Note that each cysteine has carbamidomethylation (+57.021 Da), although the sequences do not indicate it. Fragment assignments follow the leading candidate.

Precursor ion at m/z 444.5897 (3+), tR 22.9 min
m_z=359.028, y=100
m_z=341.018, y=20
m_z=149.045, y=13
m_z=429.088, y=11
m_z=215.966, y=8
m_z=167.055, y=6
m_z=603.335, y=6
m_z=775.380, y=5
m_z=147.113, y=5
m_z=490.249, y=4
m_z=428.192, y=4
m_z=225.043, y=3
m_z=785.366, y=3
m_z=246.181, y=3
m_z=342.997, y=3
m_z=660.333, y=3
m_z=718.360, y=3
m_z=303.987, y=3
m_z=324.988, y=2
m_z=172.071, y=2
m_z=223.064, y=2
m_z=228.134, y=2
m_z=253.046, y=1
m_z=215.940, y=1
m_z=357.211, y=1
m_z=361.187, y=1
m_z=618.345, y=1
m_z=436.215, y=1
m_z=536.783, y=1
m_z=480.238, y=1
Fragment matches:
147.11 → y1+ +K
361.19 → b6++
480.24 → b8++ +TH
536.78 → b9++ +L
Match: RLEANHTHLLK, fairly confident, 90%
Modified residues: none; Elemental formula: C58H98N20O16; Explained intensity: 4%; Backbone bonds with an ion: 4 of 10; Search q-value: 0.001; From protein: Caveolae-associated protein 2a isoform X1 (cavin2a, A0AC58GDR8); Protein positions: 159-169; Measured neutral mass: 1330.747 Da
Looks chimeric with: NGDLDEVK [z=2] - b2+ 172.07, y2+ 246.18, y4+ 490.25, y5+ 603.34, y6+ 718.36, y7+ 775.38

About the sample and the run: The analysed material came from Danio rerio. Sample details: material: photoreceptor outer segments (retina); genotype: bbs1 knockout; time: adult, 5 months; extract: sucrose gradient enriched outer segments. Proteins were subjected to digestion with trypsin. Acquired on Q Exactive HF with HCD.